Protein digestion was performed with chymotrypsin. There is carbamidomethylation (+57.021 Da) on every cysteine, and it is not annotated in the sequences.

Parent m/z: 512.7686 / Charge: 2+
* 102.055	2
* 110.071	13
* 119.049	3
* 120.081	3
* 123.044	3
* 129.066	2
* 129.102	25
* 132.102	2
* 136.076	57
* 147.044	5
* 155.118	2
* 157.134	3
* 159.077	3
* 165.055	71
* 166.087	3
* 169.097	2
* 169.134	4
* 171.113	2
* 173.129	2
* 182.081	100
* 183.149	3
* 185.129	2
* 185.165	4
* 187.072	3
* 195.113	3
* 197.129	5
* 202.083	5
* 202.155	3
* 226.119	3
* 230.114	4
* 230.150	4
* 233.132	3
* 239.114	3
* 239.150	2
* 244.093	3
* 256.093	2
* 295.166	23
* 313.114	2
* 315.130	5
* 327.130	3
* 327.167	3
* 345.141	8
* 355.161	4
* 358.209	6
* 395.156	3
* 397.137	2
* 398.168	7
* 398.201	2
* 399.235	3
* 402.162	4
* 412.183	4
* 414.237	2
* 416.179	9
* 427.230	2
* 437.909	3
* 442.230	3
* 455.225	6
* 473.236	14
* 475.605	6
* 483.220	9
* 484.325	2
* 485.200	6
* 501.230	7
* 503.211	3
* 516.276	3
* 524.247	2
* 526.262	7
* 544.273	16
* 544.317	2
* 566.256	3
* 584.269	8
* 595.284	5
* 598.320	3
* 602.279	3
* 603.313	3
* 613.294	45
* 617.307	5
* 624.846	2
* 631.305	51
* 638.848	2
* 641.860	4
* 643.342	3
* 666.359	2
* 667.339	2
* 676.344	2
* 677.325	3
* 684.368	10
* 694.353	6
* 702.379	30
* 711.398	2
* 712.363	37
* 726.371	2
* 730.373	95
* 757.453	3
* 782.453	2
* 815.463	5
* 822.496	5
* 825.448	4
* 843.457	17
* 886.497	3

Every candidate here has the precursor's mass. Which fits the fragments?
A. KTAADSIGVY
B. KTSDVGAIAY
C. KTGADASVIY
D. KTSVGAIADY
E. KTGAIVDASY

C, which is KTGADASVIY.

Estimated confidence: confident, 99%
Ion assignments:
mz,ion
182.08,y1
295.17,y2
230.15,b2
358.21,b4
473.24,b5
544.27,b6
631.31,b7
730.37,b8
843.46,b9
455.23,b5-H2O
526.26,b6-H2O
613.29,b7-H2O
712.36,b8-H2O
825.45,b9-H2O
202.16,a2
516.28,a6
603.31,a7
702.38,a8
815.46,a9
129.07,internal GA
159.08,internal TG
187.07,internal AD
230.11,internal TGA
244.09,internal GAD
315.13,internal GADA
345.14,internal TGAD
136.08,imm(Y)